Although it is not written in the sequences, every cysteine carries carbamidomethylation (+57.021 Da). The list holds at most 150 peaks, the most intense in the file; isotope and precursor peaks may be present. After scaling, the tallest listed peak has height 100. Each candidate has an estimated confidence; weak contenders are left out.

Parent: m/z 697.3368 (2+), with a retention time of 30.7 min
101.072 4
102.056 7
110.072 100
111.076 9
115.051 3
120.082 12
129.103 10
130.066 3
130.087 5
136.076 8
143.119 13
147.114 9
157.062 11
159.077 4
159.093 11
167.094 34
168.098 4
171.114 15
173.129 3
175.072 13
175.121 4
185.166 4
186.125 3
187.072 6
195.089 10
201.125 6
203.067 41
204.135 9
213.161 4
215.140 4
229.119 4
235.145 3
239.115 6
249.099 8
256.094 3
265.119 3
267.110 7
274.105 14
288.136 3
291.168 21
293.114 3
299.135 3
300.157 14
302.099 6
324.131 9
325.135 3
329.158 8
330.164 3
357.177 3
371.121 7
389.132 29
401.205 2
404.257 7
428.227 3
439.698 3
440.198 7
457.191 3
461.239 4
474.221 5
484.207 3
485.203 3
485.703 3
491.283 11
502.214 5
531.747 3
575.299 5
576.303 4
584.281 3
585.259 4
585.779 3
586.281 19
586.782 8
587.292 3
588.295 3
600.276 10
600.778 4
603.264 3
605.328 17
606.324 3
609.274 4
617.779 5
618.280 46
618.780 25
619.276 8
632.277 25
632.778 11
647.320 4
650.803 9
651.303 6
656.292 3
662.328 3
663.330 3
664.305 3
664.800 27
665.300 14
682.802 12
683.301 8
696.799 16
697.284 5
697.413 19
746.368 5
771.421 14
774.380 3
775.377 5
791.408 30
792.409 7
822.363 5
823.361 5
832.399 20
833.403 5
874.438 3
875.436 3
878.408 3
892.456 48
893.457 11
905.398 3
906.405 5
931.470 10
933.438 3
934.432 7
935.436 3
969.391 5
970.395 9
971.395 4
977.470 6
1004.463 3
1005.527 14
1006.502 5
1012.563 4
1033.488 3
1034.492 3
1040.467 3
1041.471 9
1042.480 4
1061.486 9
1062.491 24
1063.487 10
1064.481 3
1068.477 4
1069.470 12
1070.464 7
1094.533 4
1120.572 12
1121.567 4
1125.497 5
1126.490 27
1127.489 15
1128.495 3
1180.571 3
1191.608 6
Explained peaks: y1 +K 147.114 | y2 +G 204.135 | y3 +S 291.168 | y5 +SL 491.283 | y6 +N 605.328 | y7 +W 791.408 | y8 +T 892.456 | y10 +DL 1120.572 | y11 +A 1191.608 | b2 +SD 203.067 | b3 +A 274.105 | b4 +D 389.132 | b5 +L 502.214 | b6 +T 603.264 | y1-H2O 129.103 | y1-NH3 130.087 | y2-H2O 186.125 | y7-NH3 774.380 | y8-H2O 874.438 | b3-H2O 256.094 | b4-H2O 371.121 | b5-H2O 484.207 | b6-H2O 585.259 | a2 175.072 | a5 474.221 | int(ADL) 300.157 | int(DAD) 302.099 | int(ADLT) 401.205 | imm W 159.093 | y7 13C 792.409 | y8-H2O 13C 875.436 | y8 13C 893.457 | y10 13C 1121.567
Leading candidate: SDADLTWNSLSGK, probability 99%
Formula: C59H92N16O23 | Calculated monoisotopic mass: 1392.6521 Da | Share of listed intensity explained: 27% | Organism: Equus caballus | Observed mass: 1392.659 Da | Residues the ladder does not order: S1-D2, S9-L10

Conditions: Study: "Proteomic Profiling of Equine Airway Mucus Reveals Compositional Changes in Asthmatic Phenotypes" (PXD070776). Sample species: Equus caballus. Sample details: material: airway mucus from bronchoalveolar lavage fluid; extract: Alcian Blue precipitated mucus pellet, FASP tryptic digest. Enzyme: trypsin. Precursors were fragmented using HCD; instrument: Q Exactive HF.